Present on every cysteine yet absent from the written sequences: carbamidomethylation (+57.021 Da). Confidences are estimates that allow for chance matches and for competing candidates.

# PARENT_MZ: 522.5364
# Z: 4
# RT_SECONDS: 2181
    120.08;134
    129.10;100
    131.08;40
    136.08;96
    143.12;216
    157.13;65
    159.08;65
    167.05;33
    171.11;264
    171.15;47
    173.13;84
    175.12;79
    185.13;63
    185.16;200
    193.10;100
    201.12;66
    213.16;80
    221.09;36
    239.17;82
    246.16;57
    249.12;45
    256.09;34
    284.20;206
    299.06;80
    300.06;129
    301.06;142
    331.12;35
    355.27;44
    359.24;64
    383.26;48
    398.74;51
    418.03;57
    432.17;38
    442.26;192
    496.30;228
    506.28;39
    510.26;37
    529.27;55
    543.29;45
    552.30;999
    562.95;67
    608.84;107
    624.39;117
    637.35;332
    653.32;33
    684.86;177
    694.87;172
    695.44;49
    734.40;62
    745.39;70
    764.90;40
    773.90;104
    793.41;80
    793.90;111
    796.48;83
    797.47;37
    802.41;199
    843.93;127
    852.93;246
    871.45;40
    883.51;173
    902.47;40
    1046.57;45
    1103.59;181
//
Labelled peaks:
m/z 175.12: y1
m/z 246.16: y2
m/z 359.24: y3
m/z 496.30: y4
m/z 624.39: y5
m/z 695.44: y6
m/z 796.48: y7
m/z 398.74: y7(2+)
m/z 883.51: y8
m/z 442.26: y8(2+)
m/z 1046.57: y9
m/z 1103.59: y10
m/z 552.30: y10(2+)
m/z 608.84: y11(2+)
m/z 637.35: y12(2+)
m/z 694.87: y13(2+)
m/z 745.39: y14(2+)
m/z 773.90: y15(2+)
m/z 802.41: y16(2+)
m/z 852.93: y17(2+)
m/z 902.47: y18(2+)
m/z 171.11: b2
m/z 284.20: b3
m/z 383.26: b4
m/z 871.45: b10
m/z 543.29: y10-H2O(2+)
m/z 764.90: y15-H2O(2+)
m/z 793.41: y16-H2O(2+)
m/z 793.90: y16-NH3(2+)
m/z 843.93: y17-H2O(2+)
m/z 143.12: a2
m/z 355.27: a4
m/z 131.08: TG-CO internal
m/z 157.13: AI-CO internal
m/z 159.08: TG internal
m/z 173.13: VT-CO internal
m/z 185.13: AI internal
m/z 185.16: IV-CO internal
m/z 193.10: GY-CO internal
m/z 201.12: VT internal
m/z 213.16: IV internal
m/z 221.09: GY internal
m/z 331.12: GGTD internal
m/z 136.08: imm. Y
Best hit: VAIVTGGTDGIGYSTAKHLAR, probability 99%
Modifications: none
Molecular formula: C91H151N27O29
Theoretical neutral mass: 2086.1171 Da
Mass error: -0.3 ppm
Matched intensity: 80%
Backbone bonds with an ion: 19 of 20
Protein match: Polyprenol dehydrogenase (DHRSX, Q8N5I4)
Neutral mass: 2086.116 Da

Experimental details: Organism(s): Homo sapiens. Enzymatic digestion was performed using trypsin. Frag. method: HCD.